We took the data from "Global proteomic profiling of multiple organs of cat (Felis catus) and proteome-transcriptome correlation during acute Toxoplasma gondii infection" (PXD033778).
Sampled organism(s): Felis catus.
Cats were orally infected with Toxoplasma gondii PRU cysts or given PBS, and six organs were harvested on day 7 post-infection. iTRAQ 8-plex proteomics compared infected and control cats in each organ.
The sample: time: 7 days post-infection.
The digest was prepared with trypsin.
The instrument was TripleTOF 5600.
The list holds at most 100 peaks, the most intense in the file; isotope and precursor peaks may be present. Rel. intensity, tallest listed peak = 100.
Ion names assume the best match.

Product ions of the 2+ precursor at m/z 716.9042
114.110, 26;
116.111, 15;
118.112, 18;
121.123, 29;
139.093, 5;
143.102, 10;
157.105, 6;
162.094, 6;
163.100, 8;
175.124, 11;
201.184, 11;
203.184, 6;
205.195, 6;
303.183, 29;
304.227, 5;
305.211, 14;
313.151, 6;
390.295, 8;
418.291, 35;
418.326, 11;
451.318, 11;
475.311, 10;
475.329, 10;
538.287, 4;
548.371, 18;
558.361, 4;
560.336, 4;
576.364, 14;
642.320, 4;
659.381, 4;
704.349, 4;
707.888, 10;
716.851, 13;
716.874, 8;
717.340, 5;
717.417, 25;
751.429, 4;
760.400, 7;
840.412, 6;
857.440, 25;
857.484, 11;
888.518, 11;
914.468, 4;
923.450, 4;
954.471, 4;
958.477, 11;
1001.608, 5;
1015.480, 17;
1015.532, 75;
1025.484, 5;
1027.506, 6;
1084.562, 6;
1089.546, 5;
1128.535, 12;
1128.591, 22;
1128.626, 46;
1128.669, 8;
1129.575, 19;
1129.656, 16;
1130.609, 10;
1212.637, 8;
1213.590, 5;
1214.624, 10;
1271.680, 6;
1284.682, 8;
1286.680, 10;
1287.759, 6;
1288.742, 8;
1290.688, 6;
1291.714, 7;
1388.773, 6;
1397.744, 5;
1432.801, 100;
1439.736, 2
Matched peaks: 303.183: y2 +QR, 760.400: y6, 857.440: y7 +P, 958.477: y8 +T, 1015.532: y9 +G, 418.291: b1 +[iTRAQ8plex]-I, 475.311: b2 +G, 576.364: b3 +T, 888.518: b6 +PTN, 1001.608: b7 +L, 642.320: y5-NH3, 840.412: y7-NH3, 558.361: b3-H2O, 390.295: a1, 548.371: a3, 707.888: precursor-H2O++, 1432.801: precursor, 313.151: internal PTN, 305.211: cleaved tag, 114.110: reporter ion, 116.111: reporter ion, 118.112: reporter ion, 121.123: reporter ion
Top candidate: [iTRAQ8plex]-IGTPTNLEQR (confidence 0.99)
PTMs: an iTRAQ 8-plex tag on the N-terminus
Molecular formula: C54[13C]7H105N18[15N]O20
Calculated monoisotopic mass: 1431.7988 Da
Protein match: Heparan sulfate proteoglycan 2 (HSPG2, A0ABI8AJX6)
Location: 3177-3186
Organism: Felis catus
Order not fixed by the main ion series: T5-N6, Q9-R10